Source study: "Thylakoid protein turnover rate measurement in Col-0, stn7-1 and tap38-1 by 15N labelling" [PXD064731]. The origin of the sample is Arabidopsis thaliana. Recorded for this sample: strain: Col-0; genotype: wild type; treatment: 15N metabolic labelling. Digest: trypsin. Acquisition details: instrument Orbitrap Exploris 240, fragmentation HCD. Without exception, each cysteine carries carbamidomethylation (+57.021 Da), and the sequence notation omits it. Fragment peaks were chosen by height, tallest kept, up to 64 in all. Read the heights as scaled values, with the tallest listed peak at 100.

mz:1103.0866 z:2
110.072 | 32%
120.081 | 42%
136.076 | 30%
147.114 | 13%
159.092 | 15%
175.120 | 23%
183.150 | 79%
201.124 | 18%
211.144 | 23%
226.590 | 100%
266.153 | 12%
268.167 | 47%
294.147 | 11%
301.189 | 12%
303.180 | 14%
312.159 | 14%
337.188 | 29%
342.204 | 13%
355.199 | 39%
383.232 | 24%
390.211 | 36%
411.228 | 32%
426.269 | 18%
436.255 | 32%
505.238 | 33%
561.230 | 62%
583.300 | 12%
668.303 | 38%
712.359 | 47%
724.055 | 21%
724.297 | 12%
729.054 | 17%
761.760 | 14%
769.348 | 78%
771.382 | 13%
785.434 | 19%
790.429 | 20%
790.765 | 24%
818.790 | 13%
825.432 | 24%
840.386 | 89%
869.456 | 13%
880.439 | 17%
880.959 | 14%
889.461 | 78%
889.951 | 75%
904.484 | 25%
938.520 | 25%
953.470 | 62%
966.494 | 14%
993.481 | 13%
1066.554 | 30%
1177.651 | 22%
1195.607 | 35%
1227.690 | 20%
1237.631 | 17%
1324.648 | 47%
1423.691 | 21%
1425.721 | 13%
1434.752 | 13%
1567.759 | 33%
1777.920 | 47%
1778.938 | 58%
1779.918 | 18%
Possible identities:
1. QSLVPLGSVEELLATYDSQR (0.99)
Molecular formula: C96H157N25O34
Calculated monoisotopic mass: 2204.1325 Da
Error: +11.9 ppm
Share of listed intensity explained: 55%
Backbone bonds with an ion: 14 of 19
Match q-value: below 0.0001
Observed mass: 2204.159 Da
Stretches of unproven order: Q1-V4, P5-L6, G7-S8
Peak annotations: [(136.08, "imm(Y)"), (175.12, "y1+"), (183.15, "PL-CO internal"), (201.12, "SL internal"), (211.14, "PL internal"), (268.17, "PLG internal"), (301.19, "a3+"), (303.18, "y2+"), (312.16, "b3-NH3+"), (355.20, "PLGS internal"), (390.21, "y3+"), (411.23, "b4-NH3+"), (505.24, "y4+"), (668.30, "y5+"), (712.36, "y12++"), (769.35, "y6+"), (840.39, "y7+"), (880.44, "y16-H2O++"), (889.46, "y16++"), (953.47, "y8+"), (1066.55, "y9+"), (1195.61, "y10+"), (1324.65, "y11+"), (1423.69, "y12+"), (1567.76, "y14+"), (1777.92, "y16+"), (1778.94, "y16+ 13C")]